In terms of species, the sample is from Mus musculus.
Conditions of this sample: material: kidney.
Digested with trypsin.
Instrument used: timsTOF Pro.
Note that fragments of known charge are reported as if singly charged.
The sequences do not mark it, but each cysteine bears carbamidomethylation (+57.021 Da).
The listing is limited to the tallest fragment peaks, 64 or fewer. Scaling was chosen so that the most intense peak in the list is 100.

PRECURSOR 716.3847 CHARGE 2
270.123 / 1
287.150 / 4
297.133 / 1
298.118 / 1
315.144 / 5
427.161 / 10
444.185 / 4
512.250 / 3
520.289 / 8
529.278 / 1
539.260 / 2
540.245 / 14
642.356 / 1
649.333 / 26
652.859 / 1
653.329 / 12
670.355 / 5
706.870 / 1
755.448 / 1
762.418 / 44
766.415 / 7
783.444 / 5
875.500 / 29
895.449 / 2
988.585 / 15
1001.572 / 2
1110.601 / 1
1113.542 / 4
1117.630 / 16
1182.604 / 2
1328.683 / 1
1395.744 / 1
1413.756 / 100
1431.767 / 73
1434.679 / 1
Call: QWELLLEK[Butyryl]M[Oxidation]R
Reliability: 90%
Calculated mass: 1430.7592 Da
Matched intensity: 70%
From protein: Spectrin alpha chain, non-erythrocytic 1 (Sptan1, P16546)
Stretches of unproven order: Q1-W2, K8-R10
Fragment annotation: 1431.767 p, 762.418 y5, 875.500 y6, 649.333 y4, 1117.630 y8, 988.585 y7, 540.245 b4-NH3, 653.329 b5-NH3, 427.161 b3-NH3, 520.289 y3, 766.415 b6-NH3, 315.144 b2, 670.355 b5, 783.444 b6, 444.185 b3, 287.150 a2, 539.260 b4-H2O, 895.449 b7-NH3, 755.448 a6, 298.118 b2-NH3, 642.356 a5, 297.133 b2-H2O